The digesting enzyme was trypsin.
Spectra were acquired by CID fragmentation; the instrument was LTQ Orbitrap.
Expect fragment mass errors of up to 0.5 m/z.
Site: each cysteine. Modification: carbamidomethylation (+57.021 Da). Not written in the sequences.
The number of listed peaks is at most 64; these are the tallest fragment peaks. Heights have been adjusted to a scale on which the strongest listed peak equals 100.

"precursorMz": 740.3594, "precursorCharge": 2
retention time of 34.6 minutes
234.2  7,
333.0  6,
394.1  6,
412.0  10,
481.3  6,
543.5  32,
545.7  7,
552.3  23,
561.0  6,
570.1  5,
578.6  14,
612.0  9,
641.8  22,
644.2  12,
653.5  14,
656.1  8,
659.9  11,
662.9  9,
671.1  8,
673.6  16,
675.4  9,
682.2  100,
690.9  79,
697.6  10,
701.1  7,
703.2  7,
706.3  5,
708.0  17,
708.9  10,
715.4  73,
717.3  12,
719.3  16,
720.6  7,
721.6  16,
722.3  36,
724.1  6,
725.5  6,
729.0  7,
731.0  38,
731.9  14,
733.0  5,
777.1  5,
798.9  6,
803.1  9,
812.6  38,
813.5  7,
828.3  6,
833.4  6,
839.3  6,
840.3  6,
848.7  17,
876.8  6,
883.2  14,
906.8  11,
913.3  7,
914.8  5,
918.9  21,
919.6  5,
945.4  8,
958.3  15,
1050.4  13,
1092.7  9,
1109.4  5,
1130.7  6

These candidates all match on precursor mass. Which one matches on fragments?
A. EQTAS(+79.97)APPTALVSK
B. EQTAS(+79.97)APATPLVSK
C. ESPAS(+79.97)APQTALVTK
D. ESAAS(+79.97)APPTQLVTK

Choose B, EQTAS(+79.97)APATPLVSK.

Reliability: 95%
Close rivals: EQT(+79.97)ASAPATPLVSK (confidence 5%)
Labelled peaks (best match):
mz,ion
234.2,y2
333.0,y3
412.0,b4-H2O
543.5,y5
570.1,b6-H3PO4
612.0,y12++
644.2,y6
690.9,precursor-H3PO4++
715.4,y7
731.0,precursor-H2O++
812.6,y8
813.5,y8 isotope
839.3,b9-H3PO4
883.2,y9
1050.4,y10